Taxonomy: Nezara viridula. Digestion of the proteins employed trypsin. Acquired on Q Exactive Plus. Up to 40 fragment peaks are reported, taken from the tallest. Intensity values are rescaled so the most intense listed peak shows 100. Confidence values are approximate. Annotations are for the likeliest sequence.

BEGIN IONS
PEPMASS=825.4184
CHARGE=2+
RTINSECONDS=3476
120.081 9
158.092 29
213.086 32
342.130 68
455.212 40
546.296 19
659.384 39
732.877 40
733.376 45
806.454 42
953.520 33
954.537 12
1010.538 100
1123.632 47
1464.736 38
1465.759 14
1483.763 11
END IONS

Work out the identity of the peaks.
1010.538 (y9); 342.130 (PDE internal); 1123.632 (y10); 733.376 (y13++ M+1); 806.454 (y7); 455.212 (PDEL internal); 732.877 (y13++); 659.384 (y6); 1464.736 (y13); 953.520 (y8); 213.086 (PD internal); 158.092 (a2); 546.296 (y5); 120.081 (F immonium)

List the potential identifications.
* NAPDELGFFLSNLGR [confident, 99%]